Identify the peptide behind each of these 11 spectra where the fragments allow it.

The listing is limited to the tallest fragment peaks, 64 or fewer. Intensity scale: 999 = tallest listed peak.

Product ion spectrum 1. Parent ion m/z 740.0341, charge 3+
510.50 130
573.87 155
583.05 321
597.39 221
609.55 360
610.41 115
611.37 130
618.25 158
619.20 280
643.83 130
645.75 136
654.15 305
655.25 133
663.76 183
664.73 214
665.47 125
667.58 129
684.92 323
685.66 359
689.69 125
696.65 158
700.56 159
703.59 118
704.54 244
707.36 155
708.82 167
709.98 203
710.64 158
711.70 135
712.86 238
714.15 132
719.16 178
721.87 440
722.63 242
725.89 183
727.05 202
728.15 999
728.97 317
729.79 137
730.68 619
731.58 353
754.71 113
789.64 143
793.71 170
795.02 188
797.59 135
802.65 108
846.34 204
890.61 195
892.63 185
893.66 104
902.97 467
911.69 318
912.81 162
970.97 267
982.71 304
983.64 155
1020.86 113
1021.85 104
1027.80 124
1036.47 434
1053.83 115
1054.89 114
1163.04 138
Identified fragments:
510.50 → y4
597.39 → y5
710.64 → y6
797.59 → y7
982.71 → y9
1053.83 → y10
663.76 → y13^2
665.47 → b6
892.63 → b8
583.05 → b11^2
654.15 → b13^2
754.71 → b15^2
1036.47 → b20^2
609.55 → b12-18^2
911.69 → y8 or y18^2
893.66 → b8 M+1
983.64 → y9 M+1
Proposed peptide: FTM(+15.99)PATQVGNTAANSISSYIK picked at isotope +1
Confidence: 90%
Other contenders: FTM(+15.99)PATEVGNTAANSISSYIK, probability 10%
More than one peptide fits the precursor and some of the fragments.
PTMs: oxidation on M3
Cleavages seen: 10 of 20

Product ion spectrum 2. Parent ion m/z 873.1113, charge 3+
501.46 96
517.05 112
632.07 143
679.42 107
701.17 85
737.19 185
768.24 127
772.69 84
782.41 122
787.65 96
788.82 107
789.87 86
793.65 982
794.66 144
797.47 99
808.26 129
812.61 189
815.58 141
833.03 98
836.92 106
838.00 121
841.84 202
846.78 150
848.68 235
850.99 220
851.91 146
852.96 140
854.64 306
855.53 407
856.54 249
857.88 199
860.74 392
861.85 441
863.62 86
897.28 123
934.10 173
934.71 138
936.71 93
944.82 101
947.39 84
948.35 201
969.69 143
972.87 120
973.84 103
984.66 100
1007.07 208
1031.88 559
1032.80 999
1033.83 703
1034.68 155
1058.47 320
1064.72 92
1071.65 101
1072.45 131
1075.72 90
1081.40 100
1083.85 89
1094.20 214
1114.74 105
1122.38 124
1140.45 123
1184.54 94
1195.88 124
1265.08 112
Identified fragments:
1032.80 → y9
861.85 → y16^2
632.07 → b11^2
737.19 → b13^2
793.65 → b14^2
841.84 → b15^2
1072.45 → b9-18
1033.83 → y9 M+1
Proposed peptide: IHAW(+31.99)VQEHGGDPLIPFSGVLEQR
Confidence: 30%
Other contenders: none close

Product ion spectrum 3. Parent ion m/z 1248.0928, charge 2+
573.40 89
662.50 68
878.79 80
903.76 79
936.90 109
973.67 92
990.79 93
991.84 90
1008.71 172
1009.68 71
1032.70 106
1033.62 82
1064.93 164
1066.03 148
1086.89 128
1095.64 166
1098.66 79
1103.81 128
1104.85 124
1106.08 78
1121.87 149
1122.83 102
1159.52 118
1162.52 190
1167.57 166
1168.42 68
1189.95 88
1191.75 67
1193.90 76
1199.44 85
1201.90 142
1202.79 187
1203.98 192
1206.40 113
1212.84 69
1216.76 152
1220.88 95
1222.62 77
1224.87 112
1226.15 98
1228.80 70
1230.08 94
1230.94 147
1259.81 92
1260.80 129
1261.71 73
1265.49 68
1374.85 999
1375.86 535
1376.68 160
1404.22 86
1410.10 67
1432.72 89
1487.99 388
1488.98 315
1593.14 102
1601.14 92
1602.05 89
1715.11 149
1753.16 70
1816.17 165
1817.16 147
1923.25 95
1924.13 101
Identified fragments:
573.40 → y5
903.76 → y8
1032.70 → y9
1202.79 → y11
1259.81 → y12
1374.85 → y13
1487.99 → y14
1601.14 → y15
1715.11 → y16
1816.17 → y17
1162.52 → y22^2
1008.71 → b10
1121.87 → b11
1593.14 → b16
1753.16 → b17
1923.25 → b19
662.50 → b7-18
990.79 → b10-18
1103.81 → b11-18
1009.68 → b10 M+1
1033.62 → y9 M+1
1122.83 → b11 M+1
1375.86 → y13 M+1
1488.98 → y14 M+1
1602.05 → y15 M+1
1817.16 → y17 M+1
1924.13 → b19 M+1
Proposed peptide: TASYGTVTNIIN(+0.98)GGLEC(+57.02)GIGEDPR
Confidence: 80%
Other contenders: none close

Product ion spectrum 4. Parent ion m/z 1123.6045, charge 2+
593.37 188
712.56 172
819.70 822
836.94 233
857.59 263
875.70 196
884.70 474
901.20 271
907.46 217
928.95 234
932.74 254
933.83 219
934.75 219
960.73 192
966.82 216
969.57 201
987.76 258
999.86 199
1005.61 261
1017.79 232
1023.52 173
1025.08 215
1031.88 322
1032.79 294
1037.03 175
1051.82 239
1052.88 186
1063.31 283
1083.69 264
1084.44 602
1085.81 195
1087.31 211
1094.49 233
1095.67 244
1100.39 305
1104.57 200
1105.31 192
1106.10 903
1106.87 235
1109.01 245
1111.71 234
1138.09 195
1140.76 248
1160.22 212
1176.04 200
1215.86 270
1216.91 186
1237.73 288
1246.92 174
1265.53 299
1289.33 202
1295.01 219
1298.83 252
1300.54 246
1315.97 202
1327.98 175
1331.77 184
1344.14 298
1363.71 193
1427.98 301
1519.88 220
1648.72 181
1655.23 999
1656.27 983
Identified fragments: no ion series assigned
Proposed peptide: not identified

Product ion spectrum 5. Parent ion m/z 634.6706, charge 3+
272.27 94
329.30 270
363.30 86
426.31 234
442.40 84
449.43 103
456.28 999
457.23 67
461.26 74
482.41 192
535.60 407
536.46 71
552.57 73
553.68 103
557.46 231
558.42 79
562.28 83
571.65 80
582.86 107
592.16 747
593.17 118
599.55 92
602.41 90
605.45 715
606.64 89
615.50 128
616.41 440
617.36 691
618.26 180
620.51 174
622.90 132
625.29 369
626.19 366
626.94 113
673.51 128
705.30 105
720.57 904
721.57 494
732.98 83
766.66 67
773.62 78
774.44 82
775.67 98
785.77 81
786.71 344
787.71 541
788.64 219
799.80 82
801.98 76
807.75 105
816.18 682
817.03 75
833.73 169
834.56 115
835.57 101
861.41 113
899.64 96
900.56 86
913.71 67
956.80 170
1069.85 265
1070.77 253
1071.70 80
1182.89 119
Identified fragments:
272.27 → y2
329.30 → y3
442.40 → y4
557.46 → y5
720.57 → y6
833.73 → y7
616.41 → b6
899.64 → b9
956.80 → b10
1069.85 → b11
535.60 → b11^2
1182.89 → b12
592.16 → b12^2
673.51 → b13^2
787.71 → b15^2
816.18 → b16^2
599.55 → y11-18^2 or b6-17
558.42 → y5 M+1
721.57 → y6 M+1
834.56 → y7 M+1
Proposed peptide: N(+0.98)SEGNIAVIGLLYDIGPR
Confidence: 65%
Other contenders: NSEGN(+0.98)IAVIGLLYDIGPR, probability 25%
Positional isomers that this scan does not fully resolve.

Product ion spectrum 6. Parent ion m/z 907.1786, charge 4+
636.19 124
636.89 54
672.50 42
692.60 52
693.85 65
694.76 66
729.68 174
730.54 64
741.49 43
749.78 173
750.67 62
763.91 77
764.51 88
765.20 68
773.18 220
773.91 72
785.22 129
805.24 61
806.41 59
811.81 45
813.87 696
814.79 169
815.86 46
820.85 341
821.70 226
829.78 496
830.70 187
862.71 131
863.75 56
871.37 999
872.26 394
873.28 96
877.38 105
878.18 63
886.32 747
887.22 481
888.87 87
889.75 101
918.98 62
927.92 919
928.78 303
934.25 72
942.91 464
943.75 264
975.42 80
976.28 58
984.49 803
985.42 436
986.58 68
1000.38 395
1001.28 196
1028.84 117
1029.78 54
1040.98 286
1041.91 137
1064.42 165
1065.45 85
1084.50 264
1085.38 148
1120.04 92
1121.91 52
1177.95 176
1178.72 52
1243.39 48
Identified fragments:
672.50 → y7
871.37 → y17^2
927.92 → y18^2
984.49 → y19^2
1040.98 → y20^2
1084.50 → y21^2
773.91 → b14^2
785.22 → y23^3 or y15^2
1120.04 → y22^2 or y32-18^3
Proposed peptide: LHFHDCFVNGCDASILLDGANLEQNARPNAGSAR
Confidence: 90%
Other contenders: none close
PTMs: none
Cleavages seen: 6 of 33

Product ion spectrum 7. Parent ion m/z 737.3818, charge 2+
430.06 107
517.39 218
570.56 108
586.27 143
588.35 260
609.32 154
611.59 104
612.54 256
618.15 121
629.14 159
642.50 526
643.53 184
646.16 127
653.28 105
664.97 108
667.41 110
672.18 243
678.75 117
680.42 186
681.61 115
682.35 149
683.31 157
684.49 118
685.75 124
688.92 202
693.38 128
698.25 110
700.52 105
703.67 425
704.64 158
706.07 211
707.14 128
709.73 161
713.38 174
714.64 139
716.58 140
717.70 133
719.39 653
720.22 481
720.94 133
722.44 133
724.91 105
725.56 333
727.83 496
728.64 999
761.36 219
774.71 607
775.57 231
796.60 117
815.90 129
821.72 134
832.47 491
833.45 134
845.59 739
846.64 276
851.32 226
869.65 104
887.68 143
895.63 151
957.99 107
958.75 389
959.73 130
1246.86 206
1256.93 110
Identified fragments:
517.39 → y5
588.35 → y6
703.67 → y7
774.71 → y8
845.59 → y9
958.75 → y10
1246.86 → y13
700.52 → b7
1256.93 → b13
570.56 → y6-18
611.59 → b6-18
612.54 → b6-17
869.65 → b9-17
728.64 → prec-18^2
704.64 → y7 M+1
775.57 → y8 M+1
846.64 → y9 M+1
959.73 → y10 M+1
Proposed peptide: LNSNSLAADAN(+0.98)ALAK
Confidence: 90%
Other contenders: none close
PTMs: deamidation on N11
Cleavages seen: 8 of 14

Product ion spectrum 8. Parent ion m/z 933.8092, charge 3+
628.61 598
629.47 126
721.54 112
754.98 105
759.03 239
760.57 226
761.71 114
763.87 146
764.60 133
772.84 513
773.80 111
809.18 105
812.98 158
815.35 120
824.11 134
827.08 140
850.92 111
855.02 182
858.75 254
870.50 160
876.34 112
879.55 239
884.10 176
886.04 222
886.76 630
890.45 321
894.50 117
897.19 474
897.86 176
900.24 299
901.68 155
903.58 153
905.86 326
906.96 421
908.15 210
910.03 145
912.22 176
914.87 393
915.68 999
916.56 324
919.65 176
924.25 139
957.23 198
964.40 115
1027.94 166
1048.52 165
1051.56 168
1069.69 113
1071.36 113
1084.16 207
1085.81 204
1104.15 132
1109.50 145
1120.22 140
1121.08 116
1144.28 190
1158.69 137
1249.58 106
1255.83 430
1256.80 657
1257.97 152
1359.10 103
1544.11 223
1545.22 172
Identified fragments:
1158.69 → y13
1255.83 → y14
628.61 → y14^2
721.54 → y15^2
914.87 → b9
1027.94 → b10
1544.11 → b15
772.84 → b15^2
957.23 → b20^2
1069.69 → b23^2
1120.22 → b24^2
886.76 → y9 or y19^2
1545.22 → b15 M+1
Proposed peptide: KGYGNLPLAIGESGWPSGGAPGATVENAK picked at isotope +1
Confidence: 90%
Other contenders: none close
PTMs: none
Cleavages seen: 8 of 28

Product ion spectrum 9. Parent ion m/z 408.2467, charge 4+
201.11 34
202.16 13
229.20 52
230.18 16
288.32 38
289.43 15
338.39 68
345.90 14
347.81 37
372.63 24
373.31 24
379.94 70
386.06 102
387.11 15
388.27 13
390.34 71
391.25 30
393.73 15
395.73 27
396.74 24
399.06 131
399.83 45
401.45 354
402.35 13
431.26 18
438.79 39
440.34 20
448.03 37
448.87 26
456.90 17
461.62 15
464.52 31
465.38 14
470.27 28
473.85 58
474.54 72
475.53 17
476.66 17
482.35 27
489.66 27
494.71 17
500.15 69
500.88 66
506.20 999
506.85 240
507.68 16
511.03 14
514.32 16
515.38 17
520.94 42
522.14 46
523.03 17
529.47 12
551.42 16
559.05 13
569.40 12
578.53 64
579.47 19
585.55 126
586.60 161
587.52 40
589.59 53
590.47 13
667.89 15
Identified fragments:
288.32 → y2
474.54 → y3
506.20 → y12^3
464.52 → b8^2
386.06 → b10^3
399.06 → b7-18^2
475.53 → y3 M+1
Proposed peptide: IPLQHKPLLDWIR picked at isotope +1
Confidence: 85%
Other contenders: none close
PTMs: none
Cleavages seen: 4 of 12

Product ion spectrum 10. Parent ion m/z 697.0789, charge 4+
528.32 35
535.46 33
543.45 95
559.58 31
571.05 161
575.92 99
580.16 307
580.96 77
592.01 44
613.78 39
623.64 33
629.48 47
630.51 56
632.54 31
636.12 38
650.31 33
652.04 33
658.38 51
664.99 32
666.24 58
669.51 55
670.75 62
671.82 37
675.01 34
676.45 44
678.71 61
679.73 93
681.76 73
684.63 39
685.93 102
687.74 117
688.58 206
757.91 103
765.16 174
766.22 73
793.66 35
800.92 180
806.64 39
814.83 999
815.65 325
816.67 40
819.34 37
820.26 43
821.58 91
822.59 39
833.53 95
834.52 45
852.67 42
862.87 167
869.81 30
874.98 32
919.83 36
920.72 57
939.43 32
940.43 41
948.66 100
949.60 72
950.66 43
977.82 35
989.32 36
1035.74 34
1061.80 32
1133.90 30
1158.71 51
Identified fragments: no ion series assigned
Proposed peptide: not identified

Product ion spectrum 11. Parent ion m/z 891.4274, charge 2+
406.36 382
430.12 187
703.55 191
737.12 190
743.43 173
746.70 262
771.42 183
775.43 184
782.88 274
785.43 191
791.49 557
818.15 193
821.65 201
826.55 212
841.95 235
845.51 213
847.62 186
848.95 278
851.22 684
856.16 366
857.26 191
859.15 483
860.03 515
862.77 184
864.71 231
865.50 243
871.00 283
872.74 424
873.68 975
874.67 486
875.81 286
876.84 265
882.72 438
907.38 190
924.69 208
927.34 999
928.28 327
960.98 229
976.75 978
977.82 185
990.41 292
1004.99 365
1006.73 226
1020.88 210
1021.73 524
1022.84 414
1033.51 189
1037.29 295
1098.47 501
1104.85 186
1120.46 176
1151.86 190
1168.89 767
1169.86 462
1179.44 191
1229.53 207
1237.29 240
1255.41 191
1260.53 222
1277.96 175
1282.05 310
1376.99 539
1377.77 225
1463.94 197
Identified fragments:
406.36 → y4
746.70 → y7
874.67 → y8
1021.73 → y9
1168.89 → y10
1282.05 → y11
791.49 → y14^2
856.16 → y15^2
1277.96 → b11
1376.99 → b12
1463.94 → b13
1151.86 → y10-17
743.43 → b7-18
882.72 → prec-18^2
875.81 → y8 M+1
1022.84 → y9 M+1
1169.86 → y10 M+1
Proposed peptide: AENN(+0.98)ALM(+15.99)FQQIVSGSR
Confidence: 60%
Other contenders: AEN(+0.98)NALM(+15.99)FQQIVSGSR, probability 35%
Positional isomers that this scan does not fully resolve.

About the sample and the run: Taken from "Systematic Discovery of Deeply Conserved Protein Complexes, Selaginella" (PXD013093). The sample under study is from Selaginella moellendorffii. Native extract in Tris/NaCl/NP40 buffer; SEC or triple-column ion exchange (PolyWax, PolyWax, PolyCAT) HPLC fractionation; SP3 or ultrafiltration buffer exchange, reduction/alkylation, trypsin digest, C18 desalting; 75 min data-dependent LC-MS/MS on Orbitrap Fusion/Lumos. The peptides result from digestion with trypsin. Mass spectrometer used: Orbitrap Fusion Lumos. MS2 resolution: low (0.5 m/z tolerance).